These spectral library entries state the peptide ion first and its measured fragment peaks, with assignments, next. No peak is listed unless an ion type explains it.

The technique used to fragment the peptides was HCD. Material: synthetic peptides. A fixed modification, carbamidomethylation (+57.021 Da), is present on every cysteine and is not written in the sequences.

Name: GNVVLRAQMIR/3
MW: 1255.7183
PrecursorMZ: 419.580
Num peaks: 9
155.045 6 b2-NH3
172.072 25 b2
175.119 7 y1
243.146 3 a3
271.141 6 b3
444.265 99 y7^2
493.800 100 y8^2
543.334 51 y9^2
618.345 4 y5
Chance of being right: 99%

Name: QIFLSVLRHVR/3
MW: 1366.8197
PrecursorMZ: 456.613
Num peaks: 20
120.081 10 imm F
175.119 3 y1
214.155 7 a2
224.139 2 b2-H2O
225.122 1 b2-NH3
233.165 3 internal IF-CO
242.150 2 b2
261.160 1 internal IF
340.720 2 y5^2
372.191 3 b3-NH3
376.233 5 y9^3
390.254 3 y6^2
425.257 1 y7-NH3^2
433.769 40 y7^2
450.610 100 parent-H2O^3
490.311 32 y8^2
554.837 1 y9-H2O^2
555.335 2 y9-NH3^2
563.845 70 y9^2
620.388 5 y10^2
Chance of being right: 99%

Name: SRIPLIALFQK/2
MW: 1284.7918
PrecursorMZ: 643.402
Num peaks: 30
120.081 24 imm F
129.103 28 y1-H2O
130.086 8 y1-NH3
147.113 42 y1
227.113 13 b2-NH3
244.140 13 b2
257.160 16 y2-H2O
258.145 33 y2-NH3
275.172 39 y2
276.135 16 internal FQ
357.225 13 b3
376.246 30 b7^2
422.239 43 y3
432.785 33 b8^2
506.322 11 b9^2
535.325 20 y4
567.361 12 b5
606.360 27 y5
634.394 7 parent-H2O^2
634.895 65 parent-NH3^2
680.445 35 b6
751.480 54 b7
836.573 13 a8
864.567 100 b8
929.575 25 y8
983.646 13 a9
1011.636 81 b9
1042.659 12 y9
1111.706 6 a10
1139.695 52 b10
Chance of being right: 99%

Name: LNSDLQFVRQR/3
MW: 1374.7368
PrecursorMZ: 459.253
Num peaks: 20
175.119 2 y1
200.139 3 a2
211.107 6 b2-NH3
228.134 9 b2
353.211 2 y5^2
413.165 2 b4-NH3
417.241 6 y6^2
442.251 1 y3-NH3
453.249 2 parent-H2O^3
453.578 5 parent-NH3^3
473.782 31 y7^2
531.296 11 y8^2
541.321 1 y4-NH3
565.808 3 y9-H2O^2
574.812 100 y9^2
622.829 11 y10-H2O^2
623.321 51 y10-NH3^2
631.833 93 y10^2
688.392 2 y5-NH3
816.448 1 y6-NH3
Chance of being right: 99%